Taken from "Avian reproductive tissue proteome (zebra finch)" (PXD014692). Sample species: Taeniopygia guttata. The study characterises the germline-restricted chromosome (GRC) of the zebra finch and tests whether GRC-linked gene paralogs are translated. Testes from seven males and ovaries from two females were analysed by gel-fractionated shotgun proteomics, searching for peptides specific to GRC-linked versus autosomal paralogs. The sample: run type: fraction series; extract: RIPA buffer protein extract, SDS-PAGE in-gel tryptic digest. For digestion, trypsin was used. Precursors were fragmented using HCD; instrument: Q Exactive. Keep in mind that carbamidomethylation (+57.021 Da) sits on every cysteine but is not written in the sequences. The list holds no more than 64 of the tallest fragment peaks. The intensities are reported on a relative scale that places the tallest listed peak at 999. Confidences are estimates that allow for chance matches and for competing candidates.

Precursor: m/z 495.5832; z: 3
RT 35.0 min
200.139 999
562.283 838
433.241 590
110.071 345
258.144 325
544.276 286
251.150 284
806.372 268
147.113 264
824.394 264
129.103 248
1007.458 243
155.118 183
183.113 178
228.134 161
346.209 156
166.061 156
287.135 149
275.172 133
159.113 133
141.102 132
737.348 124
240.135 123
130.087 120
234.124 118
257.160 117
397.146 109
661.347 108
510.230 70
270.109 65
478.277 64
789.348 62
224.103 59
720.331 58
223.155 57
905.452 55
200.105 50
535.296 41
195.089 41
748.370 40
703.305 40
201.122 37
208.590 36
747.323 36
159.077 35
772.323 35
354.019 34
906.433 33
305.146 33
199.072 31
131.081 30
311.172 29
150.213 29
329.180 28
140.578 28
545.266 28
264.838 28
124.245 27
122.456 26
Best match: NIIHGSDSVESAQK (99%)
Elemental formula: C61H101N19O24
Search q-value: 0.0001
Order not fixed by the main ion series: N1-I2, I3-H4, S6-S8
Matched peaks: {"110.071": "imm H", "129.103": "y1-H2O", "130.087": "y1-NH3", "131.081": "int SA-CO", "147.113": "y1", "159.077": "int SA", "195.089": "int HG", "200.139": "a2", "223.155": "int IH-CO", "228.134": "b2", "251.150": "int IH", "257.160": "y2-H2O", "258.144": "y2-NH3", "275.172": "y2", "287.135": "int SAQ", "329.180": "y3-NH3", "346.209": "y3", "397.146": "int HGSD", "433.241": "y4", "478.277": "b4", "535.296": "b5", "544.276": "y5-H2O", "562.283": "y5", "661.347": "y6", "720.331": "b7-NH3", "806.372": "b8-H2O", "824.394": "b8", "905.452": "b9-H2O", "906.433": "b9-NH3", "1007.458": "y10"}